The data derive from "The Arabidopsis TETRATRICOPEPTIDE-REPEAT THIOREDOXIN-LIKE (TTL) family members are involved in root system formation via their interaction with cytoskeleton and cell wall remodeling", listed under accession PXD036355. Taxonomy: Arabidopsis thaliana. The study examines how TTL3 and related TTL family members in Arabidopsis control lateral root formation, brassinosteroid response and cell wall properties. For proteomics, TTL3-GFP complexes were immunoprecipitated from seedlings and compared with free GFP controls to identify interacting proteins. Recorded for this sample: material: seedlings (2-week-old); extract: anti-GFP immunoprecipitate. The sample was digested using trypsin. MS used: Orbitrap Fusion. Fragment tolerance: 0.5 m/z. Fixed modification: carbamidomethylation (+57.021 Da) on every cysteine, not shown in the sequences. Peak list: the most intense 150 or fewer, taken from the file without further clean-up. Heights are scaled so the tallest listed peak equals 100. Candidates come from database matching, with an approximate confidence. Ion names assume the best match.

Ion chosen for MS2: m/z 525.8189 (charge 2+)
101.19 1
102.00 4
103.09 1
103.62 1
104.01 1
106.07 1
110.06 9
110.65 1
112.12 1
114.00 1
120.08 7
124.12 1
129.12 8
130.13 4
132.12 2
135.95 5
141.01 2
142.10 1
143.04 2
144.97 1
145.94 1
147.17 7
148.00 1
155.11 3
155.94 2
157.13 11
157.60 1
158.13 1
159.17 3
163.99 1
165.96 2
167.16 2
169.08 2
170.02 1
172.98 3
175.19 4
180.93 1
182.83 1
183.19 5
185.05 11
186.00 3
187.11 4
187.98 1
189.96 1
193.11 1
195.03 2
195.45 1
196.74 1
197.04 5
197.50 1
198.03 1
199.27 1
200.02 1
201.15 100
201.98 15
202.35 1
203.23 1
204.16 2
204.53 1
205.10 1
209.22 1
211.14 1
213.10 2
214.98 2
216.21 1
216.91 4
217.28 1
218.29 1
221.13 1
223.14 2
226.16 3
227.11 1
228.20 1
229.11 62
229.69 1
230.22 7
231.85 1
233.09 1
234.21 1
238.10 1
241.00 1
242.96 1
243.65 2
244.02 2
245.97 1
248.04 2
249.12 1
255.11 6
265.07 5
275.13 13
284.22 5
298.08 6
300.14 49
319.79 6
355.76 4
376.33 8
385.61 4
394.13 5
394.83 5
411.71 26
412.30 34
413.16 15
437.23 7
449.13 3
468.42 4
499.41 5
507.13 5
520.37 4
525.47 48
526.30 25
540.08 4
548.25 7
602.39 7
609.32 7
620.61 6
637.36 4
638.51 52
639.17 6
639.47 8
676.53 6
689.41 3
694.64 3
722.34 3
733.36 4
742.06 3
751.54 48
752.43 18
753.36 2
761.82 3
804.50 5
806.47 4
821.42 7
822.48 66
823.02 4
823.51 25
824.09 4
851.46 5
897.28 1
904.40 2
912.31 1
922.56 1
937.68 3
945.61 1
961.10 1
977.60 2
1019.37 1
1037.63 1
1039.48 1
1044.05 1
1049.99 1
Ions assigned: 147.17 y1 +K, 275.13 y3 +GA, 412.30 y4 +H, 638.51 y6 +LI, 751.54 y7 +L, 822.48 y8 +A, 411.71 y8^2+, 229.11 b2 +DL, 300.14 b3 +A, 639.47 b6 +LLI, 129.12 y1-H2O, 804.50 y8-H2O, 201.15 a2, 110.06 immonium H, 752.43 y7 13C
Top hit: DLALLIHGAK, very strong
Theoretical neutral mass: 1049.6233 Da
Error: -0.1 ppm
Bonds covered: 6 of 9
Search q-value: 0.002
Observed mass: 1049.623 Da
Order taken from the database: D1-L2, G8-A9